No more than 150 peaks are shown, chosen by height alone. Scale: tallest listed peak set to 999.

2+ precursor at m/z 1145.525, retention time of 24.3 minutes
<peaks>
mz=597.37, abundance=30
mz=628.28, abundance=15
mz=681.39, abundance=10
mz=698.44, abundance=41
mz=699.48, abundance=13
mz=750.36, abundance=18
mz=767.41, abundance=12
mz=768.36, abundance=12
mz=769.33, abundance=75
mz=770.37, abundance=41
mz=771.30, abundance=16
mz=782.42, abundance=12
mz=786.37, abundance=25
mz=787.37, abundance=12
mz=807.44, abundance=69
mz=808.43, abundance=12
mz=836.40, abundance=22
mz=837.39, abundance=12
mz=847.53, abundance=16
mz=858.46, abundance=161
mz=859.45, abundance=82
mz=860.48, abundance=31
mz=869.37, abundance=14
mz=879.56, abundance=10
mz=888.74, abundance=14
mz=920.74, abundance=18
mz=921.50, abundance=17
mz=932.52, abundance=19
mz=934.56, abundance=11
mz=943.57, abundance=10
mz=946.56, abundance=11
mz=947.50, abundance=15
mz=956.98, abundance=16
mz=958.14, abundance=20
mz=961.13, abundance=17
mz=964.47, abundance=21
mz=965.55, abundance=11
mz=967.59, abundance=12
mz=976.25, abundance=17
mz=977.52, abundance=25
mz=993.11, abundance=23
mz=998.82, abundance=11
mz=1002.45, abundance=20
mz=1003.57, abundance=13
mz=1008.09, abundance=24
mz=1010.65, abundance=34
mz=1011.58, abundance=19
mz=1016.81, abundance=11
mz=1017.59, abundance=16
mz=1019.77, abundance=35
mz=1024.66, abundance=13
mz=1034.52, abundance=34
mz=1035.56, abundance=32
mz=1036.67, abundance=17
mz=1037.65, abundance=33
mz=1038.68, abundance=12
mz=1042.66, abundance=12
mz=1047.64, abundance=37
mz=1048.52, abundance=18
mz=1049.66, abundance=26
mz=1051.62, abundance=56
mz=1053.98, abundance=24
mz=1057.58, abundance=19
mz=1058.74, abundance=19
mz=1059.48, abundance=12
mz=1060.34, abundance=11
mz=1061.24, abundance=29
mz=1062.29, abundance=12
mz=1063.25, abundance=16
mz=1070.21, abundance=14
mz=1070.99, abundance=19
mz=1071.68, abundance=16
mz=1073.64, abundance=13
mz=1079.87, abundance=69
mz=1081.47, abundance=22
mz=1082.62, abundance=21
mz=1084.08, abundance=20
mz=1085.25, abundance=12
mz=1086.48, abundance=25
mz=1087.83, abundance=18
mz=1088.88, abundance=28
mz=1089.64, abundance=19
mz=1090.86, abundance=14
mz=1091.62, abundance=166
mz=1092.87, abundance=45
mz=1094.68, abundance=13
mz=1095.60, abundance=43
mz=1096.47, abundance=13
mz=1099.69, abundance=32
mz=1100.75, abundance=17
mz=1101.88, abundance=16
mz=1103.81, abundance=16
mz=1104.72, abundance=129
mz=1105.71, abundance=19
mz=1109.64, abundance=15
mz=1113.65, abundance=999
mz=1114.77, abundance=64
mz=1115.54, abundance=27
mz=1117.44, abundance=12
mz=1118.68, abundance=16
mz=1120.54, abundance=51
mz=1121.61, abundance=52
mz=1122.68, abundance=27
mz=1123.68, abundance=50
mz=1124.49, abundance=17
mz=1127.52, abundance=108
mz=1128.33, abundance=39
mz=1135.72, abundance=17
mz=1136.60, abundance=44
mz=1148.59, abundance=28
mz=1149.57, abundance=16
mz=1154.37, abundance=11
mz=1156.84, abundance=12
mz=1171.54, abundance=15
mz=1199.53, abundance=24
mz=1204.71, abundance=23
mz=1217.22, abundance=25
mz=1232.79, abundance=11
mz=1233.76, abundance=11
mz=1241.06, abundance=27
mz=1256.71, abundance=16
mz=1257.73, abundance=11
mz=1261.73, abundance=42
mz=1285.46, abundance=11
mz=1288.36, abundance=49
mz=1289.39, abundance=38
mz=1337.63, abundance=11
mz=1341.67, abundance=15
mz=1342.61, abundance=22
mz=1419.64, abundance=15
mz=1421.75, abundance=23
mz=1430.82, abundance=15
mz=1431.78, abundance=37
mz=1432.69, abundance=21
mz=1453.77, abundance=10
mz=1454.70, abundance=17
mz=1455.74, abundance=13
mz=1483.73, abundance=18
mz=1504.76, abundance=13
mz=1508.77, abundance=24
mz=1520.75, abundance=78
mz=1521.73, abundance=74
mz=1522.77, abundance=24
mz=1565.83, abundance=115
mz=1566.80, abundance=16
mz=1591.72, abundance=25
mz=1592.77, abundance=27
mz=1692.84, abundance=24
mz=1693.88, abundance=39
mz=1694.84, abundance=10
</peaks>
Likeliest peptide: TSSSSM[+15.9949]KGSC[+57.0215]GIGGGIGGGSSRISS
How sure: 99%
PTMs: oxidation on M6 and carbamidomethylation on C10
Fragment annotation: 597.37 b6, 807.44 y9, 808.43 y9 isotope, 964.47 y21++, 977.52 y11, 1008.09 y22++, 1034.52 y12, 1051.62 y23++, 1086.48 b11, 1091.62 y13, 1136.60 precursor-H2O++, 1199.53 b12, 1204.71 y14, 1261.73 y15, 1342.61 a15, 1421.75 y16, 1508.77 y17, 1565.83 y18, 1566.80 y18 isotope, 1693.88 y19, 1694.84 y19 isotope

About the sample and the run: organism=Homo sapiens. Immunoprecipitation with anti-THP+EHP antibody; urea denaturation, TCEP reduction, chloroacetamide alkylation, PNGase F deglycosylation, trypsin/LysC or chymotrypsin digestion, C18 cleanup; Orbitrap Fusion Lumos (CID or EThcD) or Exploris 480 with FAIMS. Conditions of this sample: method: Orbitrap Fusion Lumos, chymotrypsin digest, CID. Protease used: chymotrypsin. Fragmentation = CID. Fragment masses are of low resolution, good to about 0.5 m/z.